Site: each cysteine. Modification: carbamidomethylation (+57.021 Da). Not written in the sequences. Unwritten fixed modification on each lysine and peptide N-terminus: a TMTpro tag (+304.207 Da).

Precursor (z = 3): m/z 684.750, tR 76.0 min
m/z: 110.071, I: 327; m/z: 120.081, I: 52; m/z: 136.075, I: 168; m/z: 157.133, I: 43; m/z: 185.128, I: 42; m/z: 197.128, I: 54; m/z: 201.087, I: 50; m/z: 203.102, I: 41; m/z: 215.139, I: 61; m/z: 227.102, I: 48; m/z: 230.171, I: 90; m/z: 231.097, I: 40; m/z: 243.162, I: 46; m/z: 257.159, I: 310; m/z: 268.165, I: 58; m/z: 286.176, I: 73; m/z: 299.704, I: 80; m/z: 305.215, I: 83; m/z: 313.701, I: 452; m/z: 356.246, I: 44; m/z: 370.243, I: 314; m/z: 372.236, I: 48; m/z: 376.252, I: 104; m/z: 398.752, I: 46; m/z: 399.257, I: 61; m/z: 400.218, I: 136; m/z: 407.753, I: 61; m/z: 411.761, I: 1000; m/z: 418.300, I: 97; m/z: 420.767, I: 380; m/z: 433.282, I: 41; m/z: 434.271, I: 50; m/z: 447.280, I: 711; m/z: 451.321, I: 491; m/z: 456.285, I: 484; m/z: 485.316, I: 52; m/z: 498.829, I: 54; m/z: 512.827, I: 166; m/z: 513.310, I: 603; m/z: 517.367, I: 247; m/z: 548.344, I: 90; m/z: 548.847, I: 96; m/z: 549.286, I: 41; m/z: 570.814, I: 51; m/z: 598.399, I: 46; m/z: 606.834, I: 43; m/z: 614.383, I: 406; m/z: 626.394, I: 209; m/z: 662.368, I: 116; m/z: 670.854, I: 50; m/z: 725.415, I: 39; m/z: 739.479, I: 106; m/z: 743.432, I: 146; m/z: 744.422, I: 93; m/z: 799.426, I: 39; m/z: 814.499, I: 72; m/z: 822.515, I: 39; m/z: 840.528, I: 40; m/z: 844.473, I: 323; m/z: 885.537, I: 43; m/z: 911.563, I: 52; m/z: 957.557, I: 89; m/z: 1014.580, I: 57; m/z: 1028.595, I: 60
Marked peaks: H immonium = 110.071 | Y immonium = 136.075 | AL-CO internal = 157.133 | AL internal = 185.128 | LT-H2O internal = 197.128 | TE-CO internal = 203.102 | LT internal = 215.139 | TE internal = 231.097 | b2 2+ = 257.159 | LTA-H2O internal = 268.165 | LTA internal = 286.176 | cleaved tag = 305.215 | b3 2+ = 313.701 | b4 2+ = 370.243 | b1 = 376.252 | b5-H2O 2+ = 411.761 | b5 2+ = 420.767 | b6-H2O 2+ = 447.280 | y1 = 451.321 | b6 2+ = 456.285 | a2 = 485.316 | b7 2+ = 512.827 | b2 = 513.310 | b8 2+ = 548.344 | b8 2+ 13C = 548.847 | a3 = 598.399 | y2 = 614.383 | b3 = 626.394 | y3-H2O = 725.415 | b4 = 739.479 | y3 = 743.432 | b5-H2O = 822.515 | b5 = 840.528 | y4 = 844.473 | b6 = 911.563 | y5 = 957.557 | y6 = 1028.595
Ranking:
#1 AHILTALAITEYK (confidence 99%)
Chemical formula: C83[13C]14H160N18[15N]4O25; Monoisotopic mass: 2051.2276 Da; Source protein: Superkiller complex protein 3 (SKIC3, Q6PGP7); Location: 1088-1100

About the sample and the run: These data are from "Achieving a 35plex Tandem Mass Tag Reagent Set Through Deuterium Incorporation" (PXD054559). Origin (species): Homo sapiens. Experimental condition: material: cells. The proteins had been digested by trypsin. Note that fragmentation was by HCD.